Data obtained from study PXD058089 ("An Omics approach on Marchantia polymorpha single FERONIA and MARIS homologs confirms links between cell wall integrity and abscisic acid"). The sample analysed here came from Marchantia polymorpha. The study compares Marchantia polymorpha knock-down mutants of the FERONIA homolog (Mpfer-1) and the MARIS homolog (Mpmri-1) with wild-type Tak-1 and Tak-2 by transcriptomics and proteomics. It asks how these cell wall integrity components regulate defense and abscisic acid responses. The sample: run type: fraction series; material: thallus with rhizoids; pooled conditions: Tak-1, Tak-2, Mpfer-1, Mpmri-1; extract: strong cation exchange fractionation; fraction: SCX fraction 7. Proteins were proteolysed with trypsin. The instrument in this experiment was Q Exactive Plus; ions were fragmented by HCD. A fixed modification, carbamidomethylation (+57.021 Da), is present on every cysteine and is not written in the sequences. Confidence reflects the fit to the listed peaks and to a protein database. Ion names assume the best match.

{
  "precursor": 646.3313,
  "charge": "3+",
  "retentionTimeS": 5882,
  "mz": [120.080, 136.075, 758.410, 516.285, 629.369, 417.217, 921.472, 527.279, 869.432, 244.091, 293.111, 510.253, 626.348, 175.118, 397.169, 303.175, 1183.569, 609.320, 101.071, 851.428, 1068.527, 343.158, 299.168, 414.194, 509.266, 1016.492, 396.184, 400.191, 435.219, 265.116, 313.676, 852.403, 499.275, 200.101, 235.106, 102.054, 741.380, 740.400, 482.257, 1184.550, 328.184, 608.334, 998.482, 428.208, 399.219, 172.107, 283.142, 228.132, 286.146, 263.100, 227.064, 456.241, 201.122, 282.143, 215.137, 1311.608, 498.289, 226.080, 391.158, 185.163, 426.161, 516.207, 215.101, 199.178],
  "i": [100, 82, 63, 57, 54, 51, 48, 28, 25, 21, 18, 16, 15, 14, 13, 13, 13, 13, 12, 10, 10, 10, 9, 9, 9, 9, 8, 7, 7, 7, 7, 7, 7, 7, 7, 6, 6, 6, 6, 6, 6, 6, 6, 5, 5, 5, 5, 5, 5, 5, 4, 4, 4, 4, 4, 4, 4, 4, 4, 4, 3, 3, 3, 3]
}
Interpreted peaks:
101.071,a1
102.054,immonium E
120.080,immonium F
136.075,immonium Y
172.107,a2
175.118,y1
200.101,b2
215.101,int. VD
228.132,int. VQ
235.106,int. DF-CO
244.091,int. QD
263.100,int. DF
265.116,int. YE-CO
282.143,b3-NH3
286.146,y2-NH3
293.111,int. YE
299.168,b3
303.175,y2
328.184,int. VDI
343.158,int. VQD
391.158,int. QDF
396.184,b4-H2O
397.169,b4-NH3
399.219,int. AVDI
400.191,y3-NH3
414.194,b4
417.217,y3
426.161,int. DFY
456.241,int. DIVQ
509.266,b5-H2O
510.253,b5-NH3
516.285,y4
527.279,b5
608.334,b6-H2O
609.320,b6-NH3
626.348,b6
629.369,y5
740.400,y6-H2O
741.380,y6-NH3
758.410,y6
851.428,b8-H2O
852.403,b8-NH3
869.432,b8
921.472,y7
998.482,b9-H2O
1016.492,b9
1068.527,y8
1183.569,y9
1311.608,y10
Putative IDs:
#1 QAVDIVQDFYELVNQR | 0.99
Chemical formula: C86H133N23O28
Calculated mass: 1935.9690 Da
Precursor mass error: +1.6 ppm
Matched intensity: 92%
Bond coverage: 14 of 15
Precursor neutral mass: 1935.972 Da
Stretches of unproven order: Q1-A2